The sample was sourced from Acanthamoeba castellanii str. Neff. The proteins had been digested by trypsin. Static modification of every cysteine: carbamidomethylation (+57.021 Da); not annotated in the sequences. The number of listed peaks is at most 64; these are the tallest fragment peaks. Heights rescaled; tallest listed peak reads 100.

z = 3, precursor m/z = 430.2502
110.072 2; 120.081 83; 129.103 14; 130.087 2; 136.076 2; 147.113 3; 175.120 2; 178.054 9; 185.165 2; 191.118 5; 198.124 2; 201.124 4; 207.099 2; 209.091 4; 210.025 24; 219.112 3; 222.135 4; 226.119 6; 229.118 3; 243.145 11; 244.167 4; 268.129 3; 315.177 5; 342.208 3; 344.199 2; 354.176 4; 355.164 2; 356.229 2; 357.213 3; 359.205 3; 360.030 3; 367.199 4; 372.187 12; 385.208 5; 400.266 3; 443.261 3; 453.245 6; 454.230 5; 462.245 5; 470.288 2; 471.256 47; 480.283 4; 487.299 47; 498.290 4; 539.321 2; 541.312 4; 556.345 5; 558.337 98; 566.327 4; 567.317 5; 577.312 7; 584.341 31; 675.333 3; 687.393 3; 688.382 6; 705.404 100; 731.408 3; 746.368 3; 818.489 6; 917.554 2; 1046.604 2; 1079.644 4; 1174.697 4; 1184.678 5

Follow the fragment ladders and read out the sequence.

From precursor m/z 430.2502 and charge 3+, the neutral mass comes to 1287.729 Da.

y series read C-terminus first; origin at water plus a proton (19.018):
y1 147.113: +128.095 = K
y2 244.167: +97.054 = P
y3 400.266: +156.099 = R
y4 487.299: +87.033 = S
y5 558.337: +71.038 = A
y6 705.404: +147.067 = F
y7 818.489: +113.085 = L/I
y8 917.554: +99.065 = V
y9 1046.604: +129.050 = E
y10 1174.697: +128.093 = K
From the end of the y ladder to the whole peptide (MH+): 114.04 = N

b-ion ladder, read starting at the N-terminus, from a single proton (1.007):
b2 243.145: +242.138 = tentatively E + L/I, or K + N, order unknown
b3 372.187: +129.042 = E
b4 471.256: +99.069 = V
b5 584.341: +113.085 = L/I
b6 731.408: +147.067 = F

This spectrum was matched to NKEVIFASRPK, which has a computed mass of 1287.730 Da. The mass differences alone cannot distinguish L from I.

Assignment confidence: 0.99
Assignments:
ion	m/z
imm F	120.081
y1-18	129.103
y1-17	130.087
y1	147.113
FA-28 internal	191.118
EV-28 internal	201.124
FA internal	219.112
b2-17	226.119
EV internal	229.118
b2	243.145
y2	244.167
ASR internal	315.177
b3-18	354.176
b3-17	355.164
KEV internal	357.213
b3	372.187
y3	400.266
a4	443.261
b4-18	453.245
b4-17	454.230
FASR internal	462.245
b4	471.256
y4	487.299
y5-17	541.312
a5	556.345
y5	558.337
b5-18	566.327
b5-17	567.317
b5	584.341
y6-18	687.393
y6-17	688.382
y6	705.404
b6	731.408
y7	818.489
y8	917.554
y9	1046.604
y10	1174.697